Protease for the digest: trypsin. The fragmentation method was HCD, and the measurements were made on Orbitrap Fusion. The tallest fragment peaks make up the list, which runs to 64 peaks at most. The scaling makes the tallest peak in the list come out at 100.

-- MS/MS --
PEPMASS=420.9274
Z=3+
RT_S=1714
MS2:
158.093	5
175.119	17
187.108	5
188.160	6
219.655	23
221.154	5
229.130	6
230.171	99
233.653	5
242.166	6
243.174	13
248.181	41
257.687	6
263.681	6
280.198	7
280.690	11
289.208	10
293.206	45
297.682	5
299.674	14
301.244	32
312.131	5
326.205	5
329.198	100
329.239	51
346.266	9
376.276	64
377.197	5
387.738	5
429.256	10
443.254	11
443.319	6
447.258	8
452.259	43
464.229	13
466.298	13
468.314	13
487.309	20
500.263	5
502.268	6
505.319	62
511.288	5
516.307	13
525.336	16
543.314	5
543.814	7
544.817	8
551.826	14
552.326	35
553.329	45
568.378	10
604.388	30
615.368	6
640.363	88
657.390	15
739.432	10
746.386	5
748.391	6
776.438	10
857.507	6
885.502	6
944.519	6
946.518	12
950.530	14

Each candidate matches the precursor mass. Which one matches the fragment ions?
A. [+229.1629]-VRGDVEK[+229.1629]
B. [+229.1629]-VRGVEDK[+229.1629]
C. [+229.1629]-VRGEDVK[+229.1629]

A: [+229.1629]-VRGDVEK[+229.1629]. Matching b and y ions: 10 for A, 6 for B and 6 for C.

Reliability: secure
Interpreted peaks: 329.198 is b4 2+; 230.171 is intact tag; 640.363 is b4-NH3; 376.276 is y1; 505.319 is y2; 329.239 is b1; 301.244 is a1; 604.388 is y3; 487.309 is y2-H2O; 525.336 is b3-NH3; 657.390 is b4; 243.174 is b2 2+; 468.314 is b2-NH3; 443.254 is b6 2+; 776.438 is y5; 739.432 is b5-NH3; 885.502 is b6; 857.507 is a6